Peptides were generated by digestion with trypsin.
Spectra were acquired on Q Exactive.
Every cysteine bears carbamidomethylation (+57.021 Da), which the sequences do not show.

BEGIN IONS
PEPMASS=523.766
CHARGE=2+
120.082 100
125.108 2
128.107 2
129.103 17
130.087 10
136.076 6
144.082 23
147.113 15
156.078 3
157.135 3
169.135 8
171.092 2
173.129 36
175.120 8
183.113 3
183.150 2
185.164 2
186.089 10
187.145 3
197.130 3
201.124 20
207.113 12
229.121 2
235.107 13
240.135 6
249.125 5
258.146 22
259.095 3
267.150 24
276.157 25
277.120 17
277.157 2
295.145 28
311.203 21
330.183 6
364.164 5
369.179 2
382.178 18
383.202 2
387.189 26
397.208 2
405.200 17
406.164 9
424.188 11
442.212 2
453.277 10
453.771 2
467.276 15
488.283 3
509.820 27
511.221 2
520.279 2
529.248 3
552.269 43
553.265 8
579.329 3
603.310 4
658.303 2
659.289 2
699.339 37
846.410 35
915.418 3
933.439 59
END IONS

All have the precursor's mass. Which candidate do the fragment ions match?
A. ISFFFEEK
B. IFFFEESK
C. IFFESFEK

A
How many b and y ions does each candidate match? 8 for A, 2 for B and 3 for C.

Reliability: 99%
Annotation: 120.082 = imm F, 933.439 = y7, 552.269 = y4, 699.339 = y5, 173.129 = a2, 846.410 = y6, 295.145 = int FF, 387.189 = y3-H2O, 276.157 = y2, 267.150 = int FF-CO, 258.146 = y2-H2O, 201.124 = b2, 382.178 = int SFF, 277.120 = int FE, 129.103 = y1-H2O, 405.200 = y3, 147.113 = y1, 235.107 = int SF, 207.113 = int SF-CO, 424.188 = int FFE, 130.087 = y1-NH3, 406.164 = int FEE, 330.183 = b3-H2O, 249.125 = int FE-CO, 529.248 = int SFFF, 183.113 = b2-H2O, 259.095 = int EE, 442.212 = int FFF